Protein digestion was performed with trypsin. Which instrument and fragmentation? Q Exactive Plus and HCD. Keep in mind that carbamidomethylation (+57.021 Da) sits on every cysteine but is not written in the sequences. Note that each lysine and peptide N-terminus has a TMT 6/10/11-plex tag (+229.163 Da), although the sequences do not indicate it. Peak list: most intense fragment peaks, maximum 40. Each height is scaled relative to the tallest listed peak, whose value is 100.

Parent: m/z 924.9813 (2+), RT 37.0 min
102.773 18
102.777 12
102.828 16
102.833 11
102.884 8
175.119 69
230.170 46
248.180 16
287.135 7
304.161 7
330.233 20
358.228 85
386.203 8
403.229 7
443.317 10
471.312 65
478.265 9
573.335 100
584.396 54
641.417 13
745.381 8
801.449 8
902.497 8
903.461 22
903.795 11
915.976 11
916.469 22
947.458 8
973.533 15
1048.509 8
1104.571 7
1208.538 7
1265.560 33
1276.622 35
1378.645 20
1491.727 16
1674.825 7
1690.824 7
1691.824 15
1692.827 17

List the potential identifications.
QLLGCTAMGDAVVER
Confidence in the match: confident, 99%

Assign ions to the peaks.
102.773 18 unassigned
102.777 12 unassigned
102.828 16 unassigned
102.833 11 unassigned
102.884 8 unassigned
175.119 69 y1
230.170 46 tag ion
248.180 16 unassigned
287.135 7 y2-NH3
304.161 7 y2
330.233 20 a1
358.228 85 b1
386.203 8 y3-NH3
403.229 7 y3
443.317 10 a2
471.312 65 b2
478.265 9 unassigned
573.335 100 y5
584.396 54 b3
641.417 13 b4
745.381 8 y7
801.449 8 b5
902.497 8 b6
903.461 22 unassigned
903.795 11 unassigned
915.976 11 precursor-H2O++
916.469 22 precursor-NH3++
947.458 8 y9
973.533 15 b7
1048.509 8 y10
1104.571 7 b8
1208.538 7 y11
1265.560 33 y12
1276.622 35 b10
1378.645 20 y13
1491.727 16 y14
1674.825 7 b14
1690.824 7 unassigned
1691.824 15 unassigned
1692.827 17 unassigned

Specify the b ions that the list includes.
b1, b2, b3, b4, b5, b6, b7, b8, b10 and b14.

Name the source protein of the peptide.
3-isopropylmalate dehydrogenase (leuB, A0A6P1ZGP7), residues 342 to 356.

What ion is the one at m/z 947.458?
The peak at m/z 947.458 is y9: the last 9 residues (AMGDAVVER), charge 1+.